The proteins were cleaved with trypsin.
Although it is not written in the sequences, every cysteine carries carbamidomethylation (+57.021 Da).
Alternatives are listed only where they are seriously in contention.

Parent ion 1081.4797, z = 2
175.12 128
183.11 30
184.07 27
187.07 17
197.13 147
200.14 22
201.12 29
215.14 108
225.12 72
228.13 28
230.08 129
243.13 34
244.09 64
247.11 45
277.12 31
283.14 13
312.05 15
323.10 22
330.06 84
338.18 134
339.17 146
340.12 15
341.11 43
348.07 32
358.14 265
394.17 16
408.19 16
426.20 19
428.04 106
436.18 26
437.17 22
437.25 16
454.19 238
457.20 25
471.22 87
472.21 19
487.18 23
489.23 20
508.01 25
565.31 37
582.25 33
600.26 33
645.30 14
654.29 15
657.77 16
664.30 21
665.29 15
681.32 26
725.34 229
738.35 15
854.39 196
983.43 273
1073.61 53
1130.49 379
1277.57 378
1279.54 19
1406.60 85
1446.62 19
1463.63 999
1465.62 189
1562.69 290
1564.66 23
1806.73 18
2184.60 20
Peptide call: EINDQVGEFFEECQVYR - 99%
Mods: only the fixed ones; Calculated monoisotopic mass: 2160.9422 Da; Precursor error: +1.2 ppm; Bond coverage: 14 of 16; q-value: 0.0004; Observed mass: 2160.945 Da; Residues whose order the peaks leave open: E1-I2, N3-D4
Ions assigned: 175.12 y_1; 187.07 internal GE; 200.14 internal IN-CO; 215.14 a_2; 225.12 b_2-H2O; 228.13 internal IN; 230.08 internal ND; 243.13 b_2; 244.09 internal DQ; 277.12 internal EF; 338.18 y_2; 339.17 b_3-H2O; 358.14 internal NDQ; 437.25 y_3; 454.19 b_4-H2O; 457.20 internal NDQV; 471.22 internal INDQ; 472.21 b_4; 565.31 y_4; 582.25 b_5-H2O; 600.26 b_5; 681.32 b_6-H2O; 725.34 y_5; 738.35 b_7-H2O; 854.39 y_6; 983.43 y_7; 1130.49 y_8; 1277.57 y_9; 1406.60 y_10; 1446.62 y_11-NH3; 1463.63 y_11; 1562.69 y_12; 1806.73 b_15-H2O